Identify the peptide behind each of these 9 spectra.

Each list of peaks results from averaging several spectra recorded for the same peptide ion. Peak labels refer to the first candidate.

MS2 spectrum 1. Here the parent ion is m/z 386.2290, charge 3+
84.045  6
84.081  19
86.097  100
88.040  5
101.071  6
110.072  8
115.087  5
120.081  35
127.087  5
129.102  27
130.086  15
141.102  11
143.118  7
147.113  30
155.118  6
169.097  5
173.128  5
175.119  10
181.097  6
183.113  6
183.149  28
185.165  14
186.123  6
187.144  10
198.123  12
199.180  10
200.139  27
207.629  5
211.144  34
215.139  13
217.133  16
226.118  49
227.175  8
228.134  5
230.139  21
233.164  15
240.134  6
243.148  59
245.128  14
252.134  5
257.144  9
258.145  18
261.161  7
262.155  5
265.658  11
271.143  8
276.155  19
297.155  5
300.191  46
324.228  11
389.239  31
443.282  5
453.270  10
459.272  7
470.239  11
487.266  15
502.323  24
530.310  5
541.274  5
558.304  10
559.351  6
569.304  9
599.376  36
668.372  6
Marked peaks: {"y1 +K": 147.11, "y2 +E": 276.16, "y3 +L": 389.24, "y4 +L": 502.32, "y5 +P": 599.38, "y5(2+)": 300.19, "b2 +(cam)-GK": 243.15, "b4 +PF": 487.27, "b5 +A": 558.30, "y1-H2O": 129.10, "y1-NH3": 130.09, "y2-H2O": 258.15, "b2-NH3": 226.12, "b4-NH3": 470.24, "b5-NH3": 541.27, "b5-NH3(2+)": 271.14, "a4": 459.27, "a5": 530.31, "internal-AP-CO": 141.10, "internal-AP": 169.10, "internal-PL-CO": 183.15, "internal-LL-CO": 199.18, "internal-PL": 211.14, "internal-PF-CO": 217.13, "internal-LL": 227.18, "internal-PF": 245.13, "internal-PLL": 324.23, "internal-PLLE": 453.27, "imm E-H2O": 84.05, "imm K-NH3": 84.08, "imm L/I": 86.10, "imm F": 120.08}
Top candidate: (cam)-GKPFAPLLEK, 0.85; or GK(cam)PFAPLLEK, 0.15
Too few site-determining ions to place the modification firmly.
Mods: carbamidomethylation on the N-terminus
Explained intensity: 73%
Protein match: Large ribosomal subunit protein uL2 (rplB, P60422)
Order taken from the database: G1-K2, P3-F4

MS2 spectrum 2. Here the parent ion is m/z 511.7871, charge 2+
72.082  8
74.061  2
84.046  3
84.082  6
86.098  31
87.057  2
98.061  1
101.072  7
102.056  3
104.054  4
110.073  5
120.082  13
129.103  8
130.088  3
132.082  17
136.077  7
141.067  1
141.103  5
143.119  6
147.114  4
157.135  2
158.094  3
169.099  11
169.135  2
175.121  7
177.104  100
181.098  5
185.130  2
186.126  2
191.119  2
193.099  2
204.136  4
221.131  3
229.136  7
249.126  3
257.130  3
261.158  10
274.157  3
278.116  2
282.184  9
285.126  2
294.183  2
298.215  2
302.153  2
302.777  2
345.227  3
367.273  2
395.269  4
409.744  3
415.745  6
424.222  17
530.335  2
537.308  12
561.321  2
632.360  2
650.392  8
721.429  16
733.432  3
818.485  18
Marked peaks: {"y1 +K": 147.11, "y2 +G": 204.14, "y3 +G": 261.16, "y4 +Y": 424.22, "y5 +I": 537.31, "y6 +I": 650.39, "y7 +A": 721.43, "y8 +P": 818.49, "y8(2+)": 409.74, "b2 +(cam)-FP": 302.15, "y1-H2O": 129.10, "y1-NH3": 130.09, "y2-H2O": 186.13, "a1": 177.10, "a2": 274.16, "internal-PA-CO": 141.10, "internal-AI-CO": 157.14, "internal-PA": 169.10, "internal-AI": 185.13, "internal-YGG": 278.12, "internal-PAI": 282.18, "internal-AII": 298.22, "internal-PAII": 395.27, "imm K-NH3": 84.08, "imm L/I": 86.10, "imm F": 120.08, "imm Y": 136.08}
Top candidate: (cam)-FPAIIYGGK, 0.99
Mods: carbamidomethylation on the N-terminus
Explained intensity: 72%
Protein match: Large ribosomal subunit protein bL25 (rplY, P68919)
Order taken from the database: none

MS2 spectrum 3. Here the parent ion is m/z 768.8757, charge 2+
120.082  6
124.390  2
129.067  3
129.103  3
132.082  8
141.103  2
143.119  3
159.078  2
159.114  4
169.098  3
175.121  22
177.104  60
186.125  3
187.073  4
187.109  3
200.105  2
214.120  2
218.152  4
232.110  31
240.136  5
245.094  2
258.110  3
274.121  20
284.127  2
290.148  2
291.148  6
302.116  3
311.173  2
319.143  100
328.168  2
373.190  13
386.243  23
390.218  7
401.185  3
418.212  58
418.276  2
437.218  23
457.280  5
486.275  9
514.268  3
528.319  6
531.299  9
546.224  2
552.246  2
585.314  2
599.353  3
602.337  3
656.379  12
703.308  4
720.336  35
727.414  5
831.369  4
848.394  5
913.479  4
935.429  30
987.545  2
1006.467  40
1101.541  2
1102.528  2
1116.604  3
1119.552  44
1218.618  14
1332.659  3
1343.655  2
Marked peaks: {"y1 +R": 175.12, "y2 +D": 290.15, "y3 +F": 437.22, "y4 +D": 552.25, "y6 +PA": 720.34, "y7 +Q": 848.39, "y8 +S": 935.43, "y9 +A": 1006.47, "y10 +L": 1119.55, "y11 +V": 1218.62, "y12 +N": 1332.66, "b2 +(cam)-FN": 319.14, "b3 +V": 418.21, "b4 +L": 531.30, "b5 +A": 602.34, "y6-NH3": 703.31, "y7-NH3": 831.37, "y10-H2O": 1101.54, "y10-NH3": 1102.53, "b2-NH3": 302.12, "b3-NH3": 401.19, "b4-NH3": 514.27, "b5-NH3": 585.31, "a1": 177.10, "a2": 291.15, "a3": 390.22, "internal-PA-CO": 141.10, "internal-AS": 159.08, "internal-PA": 169.10, "internal-NV-CO": 186.13, "internal-AD": 187.07, "internal-NV": 214.12, "internal-PAD": 284.13, "internal-PADFD": 546.22, "imm F": 120.08}
Top candidate: (cam)-FNVLASQPADFDR, 0.99
Mods: carbamidomethylation on the N-terminus
Explained intensity: 73%
Protein match: Ribose import binding protein RbsB (rbsB, P02925)
Order taken from the database: P8-A9

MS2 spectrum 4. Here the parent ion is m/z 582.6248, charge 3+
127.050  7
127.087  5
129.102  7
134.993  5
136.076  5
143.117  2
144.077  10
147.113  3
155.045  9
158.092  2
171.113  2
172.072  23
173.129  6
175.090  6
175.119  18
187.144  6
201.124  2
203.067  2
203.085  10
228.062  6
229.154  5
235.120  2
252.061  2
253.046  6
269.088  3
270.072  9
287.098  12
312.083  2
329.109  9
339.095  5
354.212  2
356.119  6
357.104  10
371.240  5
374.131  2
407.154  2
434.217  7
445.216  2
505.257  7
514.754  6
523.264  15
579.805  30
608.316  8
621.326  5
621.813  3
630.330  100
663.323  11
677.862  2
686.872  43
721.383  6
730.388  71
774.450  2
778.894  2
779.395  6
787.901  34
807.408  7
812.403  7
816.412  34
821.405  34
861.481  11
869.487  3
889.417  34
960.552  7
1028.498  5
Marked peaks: {"y1 +R": 175.12, "y4 +GCV": 434.22, "y5 +A": 505.26, "y7 +GT": 663.32, "y9 +PE": 889.42, "y9(2+)": 445.22, "y10(2+) +R": 523.26, "y11(2+) +L": 579.81, "y12(2+) +T": 630.33, "y13(2+) +L": 686.87, "y14(2+) +S": 730.39, "y15(2+) +D": 787.90, "y16(2+) +G": 816.41, "b2 +NG": 172.07, "b3 +D": 287.10, "b4 +S": 374.13, "y1-NH3": 158.09, "y10-NH3": 1028.50, "y10-NH3(2+)": 514.75, "y12-NH3(2+)": 621.81, "y13-H2O(2+)": 677.86, "y14-H2O(2+)": 721.38, "y15-H2O(2+)": 778.89, "y15-NH3(2+)": 779.40, "y16-H2O(2+)": 807.41, "b2-NH3": 155.05, "b3-H2O": 269.09, "b3-NH3": 270.07, "b4-H2O": 356.12, "b4-NH3": 357.10, "a2": 144.08, "internal-SL-CO": 173.13, "internal-CV-CO": 175.09, "internal-SL": 201.12, "internal-DS": 203.07, "internal-CV": 203.09, "internal-TLR": 371.24}
Top candidate: NGDSLTLRPEGTAGCVR, 0.99
Mods: none
Explained intensity: 78%
Protein match: Histidine--tRNA ligase (hisS, P60906)
Order taken from the database: P9-E10, G11-T12, G14-V16

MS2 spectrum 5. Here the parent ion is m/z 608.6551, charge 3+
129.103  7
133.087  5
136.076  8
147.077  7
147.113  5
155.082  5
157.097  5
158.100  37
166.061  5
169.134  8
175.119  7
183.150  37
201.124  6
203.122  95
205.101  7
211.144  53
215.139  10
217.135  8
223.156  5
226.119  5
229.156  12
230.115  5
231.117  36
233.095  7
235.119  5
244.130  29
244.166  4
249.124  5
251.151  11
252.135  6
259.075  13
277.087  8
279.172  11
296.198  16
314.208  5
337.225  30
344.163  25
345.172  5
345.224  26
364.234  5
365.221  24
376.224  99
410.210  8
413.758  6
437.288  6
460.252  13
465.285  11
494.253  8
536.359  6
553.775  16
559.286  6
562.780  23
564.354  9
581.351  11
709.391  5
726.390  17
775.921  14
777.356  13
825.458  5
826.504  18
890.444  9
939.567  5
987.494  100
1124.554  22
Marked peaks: {"y1 +R": 175.12, "y3 +GL": 345.22, "y4 +D": 460.25, "y7 +AMD": 777.36, "y8 +I": 890.44, "y9 +P": 987.49, "y9(2+)": 494.25, "y10 +H": 1124.55, "y10(2+)": 562.78, "y13(2+) +TLI": 726.39, "y14(2+) +V": 775.92, "y15(2+) +V": 825.46, "y10-H2O(2+)": 553.78, "internal-VTL-H2O": 296.20, "internal-VTL": 314.21, "internal-LIH": 364.23, "internal-TLIH": 465.29}
Top candidate: (carb)-MVVTLIHPIAMDDGLR, 0.99
Mods: carbamylation on the N-terminus
Explained intensity: 30%
Order taken from the database: T4-I6, A10-D12, G14-L15

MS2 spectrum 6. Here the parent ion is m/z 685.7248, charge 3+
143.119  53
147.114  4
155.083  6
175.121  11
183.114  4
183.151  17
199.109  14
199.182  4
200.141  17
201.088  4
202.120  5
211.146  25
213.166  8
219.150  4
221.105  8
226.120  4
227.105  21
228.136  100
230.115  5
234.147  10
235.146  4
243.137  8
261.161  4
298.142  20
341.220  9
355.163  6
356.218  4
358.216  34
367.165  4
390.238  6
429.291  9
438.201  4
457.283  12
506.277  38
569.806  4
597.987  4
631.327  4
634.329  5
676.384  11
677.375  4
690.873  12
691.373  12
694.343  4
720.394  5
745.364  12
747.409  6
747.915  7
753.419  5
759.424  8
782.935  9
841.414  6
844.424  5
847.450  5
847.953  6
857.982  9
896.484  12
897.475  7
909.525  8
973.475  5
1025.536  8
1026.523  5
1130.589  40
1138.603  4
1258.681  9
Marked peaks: {"y1 +K": 147.11, "y2 +S": 234.15, "y4 +GV": 390.24, "y8": 720.39, "y12": 1130.59, "y13 +K": 1258.68, "y17(2+)": 857.98, "b2 +(cam)-LG": 228.14, "b3 +L": 341.22, "a1": 143.12, "a2": 200.14, "internal-PLF": 358.22, "internal-PLFV": 457.28, "y2 M+1": 235.15}
Top candidate: (cam)-LGLPLFVKPANQGSSVGVSK, 0.90
Mods: carbamidomethylation on the N-terminus
Explained intensity: 43%
Protein match: D-alanine--D-alanine ligase A (ddlA, P0A6J8)
Order taken from the database: L1-G2, P4-V7, P9-Q12, G13-V16, G17-V18

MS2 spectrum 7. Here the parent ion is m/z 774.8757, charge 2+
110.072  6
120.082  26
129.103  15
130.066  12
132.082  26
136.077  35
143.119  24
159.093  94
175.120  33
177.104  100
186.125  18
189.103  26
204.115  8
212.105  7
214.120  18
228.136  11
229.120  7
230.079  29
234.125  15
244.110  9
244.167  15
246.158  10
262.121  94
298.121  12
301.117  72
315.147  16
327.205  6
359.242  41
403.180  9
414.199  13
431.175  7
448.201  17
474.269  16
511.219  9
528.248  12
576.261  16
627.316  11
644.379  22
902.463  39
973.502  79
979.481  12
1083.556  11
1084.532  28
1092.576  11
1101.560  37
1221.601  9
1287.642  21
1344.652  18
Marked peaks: {"y1 +R": 175.12, "y2 +A": 246.16, "y3 +I": 359.24, "y4 +D": 474.27, "y6 +AV": 644.38, "y8 +EE": 902.46, "y9 +A": 973.50, "y10 +Q": 1101.56, "y11 +W": 1287.64, "y12 +G": 1344.65, "b2 +(cam)-FG": 262.12, "b3 +W": 448.20, "b4 +Q": 576.26, "y10-H2O": 1083.56, "y10-NH3": 1084.53, "b2-H2O": 244.11, "a1": 177.10, "a2": 234.13, "internal-DI": 229.12, "internal-WQ": 315.15, "imm F": 120.08, "imm W": 159.09}
Top candidate: (cam)-FGWQAEEAVDIAR, 0.99
Mods: carbamidomethylation on the N-terminus
Explained intensity: 63%
Protein match: Cysteine desulfurase IscS (iscS, P0A6B7)
Order taken from the database: A8-V9

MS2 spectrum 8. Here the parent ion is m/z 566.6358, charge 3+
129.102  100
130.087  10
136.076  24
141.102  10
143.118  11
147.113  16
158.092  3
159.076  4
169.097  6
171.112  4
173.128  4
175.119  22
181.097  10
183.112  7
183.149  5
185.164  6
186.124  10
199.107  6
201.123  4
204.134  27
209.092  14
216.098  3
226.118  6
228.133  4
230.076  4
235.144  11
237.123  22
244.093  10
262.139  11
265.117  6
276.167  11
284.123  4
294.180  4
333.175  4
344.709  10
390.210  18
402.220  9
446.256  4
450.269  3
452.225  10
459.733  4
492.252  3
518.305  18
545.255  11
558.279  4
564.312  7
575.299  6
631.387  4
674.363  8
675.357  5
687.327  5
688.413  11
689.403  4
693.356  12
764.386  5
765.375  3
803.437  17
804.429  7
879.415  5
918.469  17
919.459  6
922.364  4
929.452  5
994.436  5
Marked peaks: {"y1 +R": 175.12, "y2 +T": 276.17, "y3 +N": 390.21, "y4 +K": 518.31, "y5 +L": 631.39, "y6 +G": 688.41, "y6(2+)": 344.71, "y1-NH3": 158.09, "b2-H2O": 209.09, "b4-H2O": 450.27, "b5-H2O": 564.31, "b6-H2O": 693.36, "b7-H2O": 764.39, "b7-NH3": 765.38, "b8-NH3": 879.42, "a2": 199.11}
Top candidate: EPIKNEANNGLKNTR, 0.90
Mods: none
Explained intensity: 24%
Protein match: Peptidyl-prolyl cis-trans isomerase B (ppiB, P23869)
Order taken from the database: E1-N9

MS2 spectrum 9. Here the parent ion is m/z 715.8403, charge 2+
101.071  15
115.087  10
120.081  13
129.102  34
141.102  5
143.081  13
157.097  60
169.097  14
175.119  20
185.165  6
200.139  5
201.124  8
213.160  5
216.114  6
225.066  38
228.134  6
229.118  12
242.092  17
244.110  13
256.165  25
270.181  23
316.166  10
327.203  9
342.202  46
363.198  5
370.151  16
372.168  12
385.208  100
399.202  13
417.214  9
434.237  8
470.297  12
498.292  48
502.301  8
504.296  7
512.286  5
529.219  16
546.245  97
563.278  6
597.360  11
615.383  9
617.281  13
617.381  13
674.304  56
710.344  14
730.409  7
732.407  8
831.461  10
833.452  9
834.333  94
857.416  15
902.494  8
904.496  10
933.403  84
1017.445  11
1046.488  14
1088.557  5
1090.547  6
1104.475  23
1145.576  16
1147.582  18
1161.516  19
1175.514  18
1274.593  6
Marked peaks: {"y1 +R": 175.12, "y3 +ST": 363.20, "y4 +A": 434.24, "y5 +E": 563.28, "y6 +F": 710.34, "y7 +F": 857.42, "y8 +C(cam)": 1017.45, "y9 +S": 1104.48, "y10 +A": 1175.51, "b1 +(carb)-V": 143.08, "b2 +I": 256.17, "b3 +A": 327.20, "a1": 115.09, "imm F": 120.08}
Top candidate: (carb)-VIASC(cam)FFEASTR, 0.99
Mods: carbamylation on the N-terminus and carbamidomethylation on C5
Explained intensity: 15%
Protein match: Aspartate carbamoyltransferase catalytic subunit (pyrB, P0A786)
Order taken from the database: S10-T11

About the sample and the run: Sample origin: Escherichia coli. Peptides were fragmented with HCD.